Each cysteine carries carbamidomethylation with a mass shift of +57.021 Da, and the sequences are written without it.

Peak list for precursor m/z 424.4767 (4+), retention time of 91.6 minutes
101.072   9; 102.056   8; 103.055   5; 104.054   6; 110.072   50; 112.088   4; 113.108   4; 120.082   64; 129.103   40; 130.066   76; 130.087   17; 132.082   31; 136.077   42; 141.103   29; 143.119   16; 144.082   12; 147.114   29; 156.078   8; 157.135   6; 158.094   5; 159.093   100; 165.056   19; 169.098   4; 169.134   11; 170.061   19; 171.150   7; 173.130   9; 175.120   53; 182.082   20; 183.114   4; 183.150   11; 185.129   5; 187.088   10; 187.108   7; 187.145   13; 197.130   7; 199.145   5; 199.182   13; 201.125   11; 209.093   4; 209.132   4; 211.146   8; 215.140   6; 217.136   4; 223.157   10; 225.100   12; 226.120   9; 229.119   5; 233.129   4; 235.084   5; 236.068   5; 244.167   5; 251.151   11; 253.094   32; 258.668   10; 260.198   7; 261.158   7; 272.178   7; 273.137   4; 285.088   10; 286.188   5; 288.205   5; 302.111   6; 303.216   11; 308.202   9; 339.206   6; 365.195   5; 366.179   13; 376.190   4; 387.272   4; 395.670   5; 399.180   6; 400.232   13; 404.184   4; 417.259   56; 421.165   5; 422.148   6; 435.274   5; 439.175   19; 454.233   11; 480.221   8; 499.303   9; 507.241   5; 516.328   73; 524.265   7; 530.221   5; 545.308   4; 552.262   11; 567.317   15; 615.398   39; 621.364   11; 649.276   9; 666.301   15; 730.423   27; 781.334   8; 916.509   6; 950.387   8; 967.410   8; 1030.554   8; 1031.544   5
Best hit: LWDHINWDVVNKR
Estimated probability: 99%
PTMs: none; Theoretical neutral mass: 1693.8689 Da; Mass error: +5.2 ppm; Explained intensity: 38%; Cleavages seen: 9 of 12
Annotated peaks:
y1 175.120
y2 303.216
y3 417.259
y3^2+ 209.132
y4 516.328
y4^2+ 258.668
y5 615.398
y5^2+ 308.202
y6 730.423
y7 916.509
y8 1030.554
b4 552.262
y1-NH3 158.094
y2-NH3 286.188
y3-NH3 400.232
y4-NH3 499.303
a2 272.178
a4 524.265
int. HIN 365.195
int. DHI 366.179
int. WDH 439.175
int. DHIN 480.221
imm. H 110.072
imm. R-NH3 112.088
imm. W 159.093

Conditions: Taxon: Candida albicans. Recorded for this sample: material: isolated mitochondria; extract: FASP trypsin digest. Cleaved with trypsin. Run on LTQ Orbitrap Elite, fragmented with HCD.